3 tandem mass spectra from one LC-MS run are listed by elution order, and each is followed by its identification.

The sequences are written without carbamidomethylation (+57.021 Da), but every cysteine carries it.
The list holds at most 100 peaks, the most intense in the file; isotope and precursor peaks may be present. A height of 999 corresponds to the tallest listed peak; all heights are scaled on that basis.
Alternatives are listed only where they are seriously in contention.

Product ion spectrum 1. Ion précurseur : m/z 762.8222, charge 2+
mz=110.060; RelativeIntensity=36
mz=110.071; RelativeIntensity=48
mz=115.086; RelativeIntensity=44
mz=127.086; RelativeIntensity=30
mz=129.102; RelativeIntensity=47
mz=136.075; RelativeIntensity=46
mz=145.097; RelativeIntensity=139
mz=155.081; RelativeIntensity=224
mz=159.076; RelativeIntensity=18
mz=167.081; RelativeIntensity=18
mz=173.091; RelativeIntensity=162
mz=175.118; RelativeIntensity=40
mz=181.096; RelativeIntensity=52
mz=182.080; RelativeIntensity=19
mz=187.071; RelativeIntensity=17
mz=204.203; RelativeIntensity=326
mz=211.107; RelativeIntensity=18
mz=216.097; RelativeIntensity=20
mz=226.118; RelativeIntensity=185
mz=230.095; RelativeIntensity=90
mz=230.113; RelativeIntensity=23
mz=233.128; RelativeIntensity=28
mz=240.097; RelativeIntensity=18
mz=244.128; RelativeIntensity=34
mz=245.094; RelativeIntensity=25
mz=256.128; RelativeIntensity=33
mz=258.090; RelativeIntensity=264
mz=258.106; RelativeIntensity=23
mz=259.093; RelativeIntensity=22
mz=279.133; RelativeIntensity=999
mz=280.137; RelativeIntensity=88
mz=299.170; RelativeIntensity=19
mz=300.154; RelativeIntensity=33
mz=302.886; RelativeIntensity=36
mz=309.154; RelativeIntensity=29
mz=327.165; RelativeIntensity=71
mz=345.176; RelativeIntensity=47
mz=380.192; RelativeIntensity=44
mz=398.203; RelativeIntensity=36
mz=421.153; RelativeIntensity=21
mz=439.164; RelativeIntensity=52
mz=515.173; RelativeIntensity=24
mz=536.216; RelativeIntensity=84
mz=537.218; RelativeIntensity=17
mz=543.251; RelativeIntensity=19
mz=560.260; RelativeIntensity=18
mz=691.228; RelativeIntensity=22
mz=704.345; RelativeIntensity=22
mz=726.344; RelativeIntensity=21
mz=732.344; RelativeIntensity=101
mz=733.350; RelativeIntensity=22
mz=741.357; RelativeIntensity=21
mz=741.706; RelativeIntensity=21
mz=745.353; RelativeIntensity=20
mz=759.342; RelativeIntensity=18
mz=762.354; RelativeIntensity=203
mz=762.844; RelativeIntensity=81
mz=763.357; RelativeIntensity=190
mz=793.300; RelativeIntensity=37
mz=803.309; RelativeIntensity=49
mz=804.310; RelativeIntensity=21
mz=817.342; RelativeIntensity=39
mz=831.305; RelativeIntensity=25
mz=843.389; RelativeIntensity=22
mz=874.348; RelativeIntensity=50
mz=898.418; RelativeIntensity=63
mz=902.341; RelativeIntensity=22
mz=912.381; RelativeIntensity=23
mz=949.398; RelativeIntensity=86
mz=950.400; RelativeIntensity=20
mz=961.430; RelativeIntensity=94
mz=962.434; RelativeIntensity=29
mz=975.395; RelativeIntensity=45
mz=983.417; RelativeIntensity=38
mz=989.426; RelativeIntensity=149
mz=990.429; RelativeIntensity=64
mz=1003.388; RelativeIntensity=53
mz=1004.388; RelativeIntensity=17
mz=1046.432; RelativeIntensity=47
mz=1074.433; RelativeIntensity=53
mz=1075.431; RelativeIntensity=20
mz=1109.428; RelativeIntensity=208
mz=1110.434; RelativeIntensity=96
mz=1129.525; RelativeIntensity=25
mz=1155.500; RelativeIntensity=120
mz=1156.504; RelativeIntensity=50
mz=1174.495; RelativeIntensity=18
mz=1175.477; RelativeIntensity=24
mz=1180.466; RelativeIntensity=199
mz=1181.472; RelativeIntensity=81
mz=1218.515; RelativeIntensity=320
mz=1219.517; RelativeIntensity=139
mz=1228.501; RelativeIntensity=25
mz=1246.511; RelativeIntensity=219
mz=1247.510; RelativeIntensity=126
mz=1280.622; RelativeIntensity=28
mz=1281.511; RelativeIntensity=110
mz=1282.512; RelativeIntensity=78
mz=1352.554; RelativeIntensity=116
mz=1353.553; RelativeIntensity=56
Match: ATATACRPCPCPY - very high, 99%
Annotated peaks: 182.080: y1, 279.133: y2, 439.164: y3, 536.216: y4, 793.300: y6, 949.398: y7, 1109.428: y8, 1180.466: y9, 1281.511: y10, 1352.554: y11, 173.091: b2, 244.128: b3, 345.176: b4, 732.344: b7, 989.426: b9, 1246.511: b11, 421.153: y3-H2O, 155.081: b2-H2O, 226.118: b3-H2O, 327.165: b4-H2O, 398.203: b5-H2O, 1228.501: b11-H2O, 145.097: a2, 704.345: a7, 961.430: a9, 1218.515: a11, 230.095: internal-PC-CO, 258.090: internal-PC, 515.173: internal-PCPC, 136.075: imm(Y), 259.093: internal-PC isotope, 280.137: y2 isotope, 537.218: y4 isotope, 733.350: b7 isotope, 950.400: y7 isotope, 962.434: a9 isotope, 990.429: b9 isotope, 1110.434: y8 isotope, 1181.472: y9 isotope, 1219.517: a11 isotope, 1247.510: b11 isotope, 1282.512: y10 isotope, 1353.553: y11 isotope

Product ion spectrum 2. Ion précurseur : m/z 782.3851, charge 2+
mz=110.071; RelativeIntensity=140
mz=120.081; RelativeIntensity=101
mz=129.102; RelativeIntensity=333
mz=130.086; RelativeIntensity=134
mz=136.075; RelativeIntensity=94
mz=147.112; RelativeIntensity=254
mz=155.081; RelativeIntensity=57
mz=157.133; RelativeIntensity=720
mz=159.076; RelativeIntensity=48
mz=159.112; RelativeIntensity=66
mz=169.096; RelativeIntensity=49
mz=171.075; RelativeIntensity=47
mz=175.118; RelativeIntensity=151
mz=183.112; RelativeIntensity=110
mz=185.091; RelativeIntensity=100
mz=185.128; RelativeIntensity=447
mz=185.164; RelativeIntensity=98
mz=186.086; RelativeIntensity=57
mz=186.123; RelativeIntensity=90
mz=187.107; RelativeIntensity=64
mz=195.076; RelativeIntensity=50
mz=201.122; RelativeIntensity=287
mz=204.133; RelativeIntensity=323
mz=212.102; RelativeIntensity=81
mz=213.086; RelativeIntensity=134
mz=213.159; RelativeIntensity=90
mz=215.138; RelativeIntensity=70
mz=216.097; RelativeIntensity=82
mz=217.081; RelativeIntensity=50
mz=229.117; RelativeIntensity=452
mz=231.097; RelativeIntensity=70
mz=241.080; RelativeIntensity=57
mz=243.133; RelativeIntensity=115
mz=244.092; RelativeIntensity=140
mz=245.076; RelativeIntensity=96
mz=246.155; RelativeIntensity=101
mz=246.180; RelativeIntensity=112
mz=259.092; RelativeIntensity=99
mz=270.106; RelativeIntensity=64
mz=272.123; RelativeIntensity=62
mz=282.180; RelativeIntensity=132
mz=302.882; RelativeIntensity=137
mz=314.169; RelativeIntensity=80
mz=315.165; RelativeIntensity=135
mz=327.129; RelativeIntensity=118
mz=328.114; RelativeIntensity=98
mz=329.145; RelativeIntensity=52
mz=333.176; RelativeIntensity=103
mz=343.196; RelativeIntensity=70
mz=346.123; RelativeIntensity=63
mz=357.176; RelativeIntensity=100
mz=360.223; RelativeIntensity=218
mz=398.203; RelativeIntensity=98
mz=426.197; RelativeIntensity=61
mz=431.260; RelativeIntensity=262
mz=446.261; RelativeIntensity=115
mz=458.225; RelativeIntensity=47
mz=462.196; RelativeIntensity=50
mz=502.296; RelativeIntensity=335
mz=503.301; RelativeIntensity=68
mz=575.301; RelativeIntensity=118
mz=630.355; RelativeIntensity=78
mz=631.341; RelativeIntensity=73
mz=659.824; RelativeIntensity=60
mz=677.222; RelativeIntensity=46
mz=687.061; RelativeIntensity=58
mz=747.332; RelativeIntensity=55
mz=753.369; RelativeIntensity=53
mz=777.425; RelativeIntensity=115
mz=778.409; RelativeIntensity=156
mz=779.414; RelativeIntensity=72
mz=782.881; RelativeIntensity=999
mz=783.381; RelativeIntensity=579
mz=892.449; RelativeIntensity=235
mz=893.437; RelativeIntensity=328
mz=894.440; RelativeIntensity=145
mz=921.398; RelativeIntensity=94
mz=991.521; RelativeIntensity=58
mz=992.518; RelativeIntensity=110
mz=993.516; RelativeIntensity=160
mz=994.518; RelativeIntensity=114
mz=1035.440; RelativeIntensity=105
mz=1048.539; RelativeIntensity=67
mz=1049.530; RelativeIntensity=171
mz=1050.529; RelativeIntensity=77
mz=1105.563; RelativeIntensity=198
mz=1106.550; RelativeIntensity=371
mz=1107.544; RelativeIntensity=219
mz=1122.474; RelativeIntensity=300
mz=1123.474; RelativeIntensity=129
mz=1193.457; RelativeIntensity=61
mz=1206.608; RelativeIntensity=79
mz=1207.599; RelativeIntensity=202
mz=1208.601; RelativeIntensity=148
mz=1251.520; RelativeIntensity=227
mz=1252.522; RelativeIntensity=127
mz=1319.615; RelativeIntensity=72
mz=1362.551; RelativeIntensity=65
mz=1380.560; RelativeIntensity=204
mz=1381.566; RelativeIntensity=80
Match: LDQTGGVDFQ(deam)AANVK - high, 90%
Annotated peaks: 147.112: y1, 246.180: y2, 360.223: y3, 431.260: y4, 502.296: y5, 631.341: y6, 778.409: y7, 893.437: y8, 992.518: y9, 1049.530: y10, 1106.550: y11, 1207.599: y12, 229.117: b2, 357.176: b3, 458.225: b4, 129.102: y1-H2O, 130.086: y1-NH3, 343.196: y3-NH3, 659.824: y13-NH3 2+, 201.122: a2, 216.097: internal-TGG, 272.123: internal-GVD, 315.165: internal-TGGV, 329.145: internal-GGVD, 120.081: imm(F), 503.301: y5 isotope, 779.414: y7 isotope, 894.440: y8 isotope, 1050.529: y10 isotope, 1107.544: y11 isotope, 1208.601: y12 isotope

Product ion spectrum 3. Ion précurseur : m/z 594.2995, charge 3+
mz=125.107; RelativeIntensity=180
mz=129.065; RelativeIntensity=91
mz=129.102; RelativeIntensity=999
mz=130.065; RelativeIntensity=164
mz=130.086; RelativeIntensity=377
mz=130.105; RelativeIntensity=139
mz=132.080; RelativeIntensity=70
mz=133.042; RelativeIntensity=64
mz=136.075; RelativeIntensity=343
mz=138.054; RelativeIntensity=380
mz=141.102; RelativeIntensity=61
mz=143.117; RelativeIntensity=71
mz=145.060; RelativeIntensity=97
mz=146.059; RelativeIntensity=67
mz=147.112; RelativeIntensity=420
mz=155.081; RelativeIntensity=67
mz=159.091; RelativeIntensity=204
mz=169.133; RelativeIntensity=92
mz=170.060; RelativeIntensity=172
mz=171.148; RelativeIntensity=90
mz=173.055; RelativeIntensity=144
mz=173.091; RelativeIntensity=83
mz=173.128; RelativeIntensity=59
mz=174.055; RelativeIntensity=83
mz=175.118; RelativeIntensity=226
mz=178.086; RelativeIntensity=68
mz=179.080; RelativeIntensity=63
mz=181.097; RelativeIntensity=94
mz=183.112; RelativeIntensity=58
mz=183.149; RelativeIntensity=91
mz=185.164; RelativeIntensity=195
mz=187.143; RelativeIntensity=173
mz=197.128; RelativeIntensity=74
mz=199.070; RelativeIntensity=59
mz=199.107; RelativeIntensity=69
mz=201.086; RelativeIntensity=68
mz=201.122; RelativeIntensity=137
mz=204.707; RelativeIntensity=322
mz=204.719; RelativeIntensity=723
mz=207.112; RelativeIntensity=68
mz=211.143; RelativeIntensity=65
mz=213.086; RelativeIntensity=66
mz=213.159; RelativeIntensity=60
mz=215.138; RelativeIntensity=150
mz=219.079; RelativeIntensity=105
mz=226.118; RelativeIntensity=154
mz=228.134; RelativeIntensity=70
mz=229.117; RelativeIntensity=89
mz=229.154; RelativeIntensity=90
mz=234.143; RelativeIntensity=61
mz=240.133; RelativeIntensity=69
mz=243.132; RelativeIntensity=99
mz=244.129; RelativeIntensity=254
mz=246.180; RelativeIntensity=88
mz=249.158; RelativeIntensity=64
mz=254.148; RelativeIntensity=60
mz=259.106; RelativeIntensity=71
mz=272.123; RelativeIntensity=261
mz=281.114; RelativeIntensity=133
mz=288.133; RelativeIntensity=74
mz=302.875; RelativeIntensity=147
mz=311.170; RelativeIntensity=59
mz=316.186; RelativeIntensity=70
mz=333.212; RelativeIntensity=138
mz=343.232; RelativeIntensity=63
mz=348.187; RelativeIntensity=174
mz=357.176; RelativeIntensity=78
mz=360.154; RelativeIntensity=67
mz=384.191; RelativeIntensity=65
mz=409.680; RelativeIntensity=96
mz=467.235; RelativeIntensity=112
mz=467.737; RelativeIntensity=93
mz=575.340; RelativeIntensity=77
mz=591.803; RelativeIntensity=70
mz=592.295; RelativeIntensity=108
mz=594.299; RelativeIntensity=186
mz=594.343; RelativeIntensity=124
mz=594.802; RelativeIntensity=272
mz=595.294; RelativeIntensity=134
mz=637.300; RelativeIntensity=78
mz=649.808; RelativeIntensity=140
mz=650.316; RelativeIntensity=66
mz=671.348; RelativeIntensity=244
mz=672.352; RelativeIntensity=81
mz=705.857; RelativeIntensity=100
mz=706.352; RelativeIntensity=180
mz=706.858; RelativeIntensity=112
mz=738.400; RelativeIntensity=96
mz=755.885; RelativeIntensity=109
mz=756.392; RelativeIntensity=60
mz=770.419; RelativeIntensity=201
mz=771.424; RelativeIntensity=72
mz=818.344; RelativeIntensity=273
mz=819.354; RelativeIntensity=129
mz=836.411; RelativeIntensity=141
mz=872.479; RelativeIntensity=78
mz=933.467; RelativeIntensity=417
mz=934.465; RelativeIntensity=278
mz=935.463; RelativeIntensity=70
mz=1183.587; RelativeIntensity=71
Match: N(deam)GVVLDSNDKYEISVK - high, 90%; else NGVVLDSN(deam)DKYEISVK - very low, 5%
The site of the modification is ambiguous.
Annotated peaks under the best match: 147.112: y1, 246.180: y2, 333.212: y3, 575.340: y5, 738.400: y6, 591.803: y10 2+, 705.857: y12 2+, 173.055: b2, 272.123: b3, 129.102: y1-H2O, 130.086: y1-NH3, 229.154: y2-NH3, 316.186: y3-NH3, 215.138: y4-NH3 2+, 145.060: a2, 244.129: a3, 594.299: prec 3+, 136.075: imm(Y), 130.105: y1-H2O isotope

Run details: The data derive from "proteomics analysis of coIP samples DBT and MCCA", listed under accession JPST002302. This one is from Mus musculus. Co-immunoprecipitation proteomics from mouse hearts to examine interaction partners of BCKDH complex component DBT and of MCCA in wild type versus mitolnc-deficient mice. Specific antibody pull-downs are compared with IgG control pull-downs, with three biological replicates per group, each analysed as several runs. Sample details: genotype: wild type; treatment: anti-MCCA antibody pull-down. Proteins were cut into peptides with trypsin. Run on Q Exactive, fragmented with HCD.